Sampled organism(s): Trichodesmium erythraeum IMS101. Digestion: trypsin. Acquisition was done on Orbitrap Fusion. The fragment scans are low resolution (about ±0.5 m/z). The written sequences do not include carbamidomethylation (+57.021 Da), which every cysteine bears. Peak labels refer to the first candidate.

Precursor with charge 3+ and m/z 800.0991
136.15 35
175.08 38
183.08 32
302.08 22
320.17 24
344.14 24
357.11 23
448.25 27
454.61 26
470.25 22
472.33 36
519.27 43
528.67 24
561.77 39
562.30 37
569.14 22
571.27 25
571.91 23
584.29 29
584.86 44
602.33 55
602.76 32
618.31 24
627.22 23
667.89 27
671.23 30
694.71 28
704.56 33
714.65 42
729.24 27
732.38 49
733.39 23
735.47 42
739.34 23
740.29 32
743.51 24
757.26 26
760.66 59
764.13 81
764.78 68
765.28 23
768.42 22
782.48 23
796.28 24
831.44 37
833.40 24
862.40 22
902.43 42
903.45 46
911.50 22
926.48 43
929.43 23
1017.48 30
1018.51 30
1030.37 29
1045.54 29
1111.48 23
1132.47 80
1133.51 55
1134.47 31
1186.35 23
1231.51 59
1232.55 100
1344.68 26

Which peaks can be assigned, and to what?
- 136.15: imm(Y)
- 175.08: y1
- 302.08: b2-H2O
- 320.17: b2
- 584.29: b10++ or b5-H2O
- 602.33: b5
- 618.31: y5
- 732.38: y6
- 733.39: y6 isotope
- 831.44: y7
- 902.43: y8
- 926.48: b8
- 1017.48: y9
- 1132.47: y10
- 1133.51: y10 isotope
- 1231.51: y11
- 1344.68: y12

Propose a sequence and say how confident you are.
RYPGKPINQIVDDAVNQTLTR (secure)

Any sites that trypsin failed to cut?
1 (after R1).

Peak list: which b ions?
b2, b5 and b8.

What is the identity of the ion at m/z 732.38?
m/z 732.38 is assigned as y6, that is, the last 6 residues (NQTLTR), charge 1+.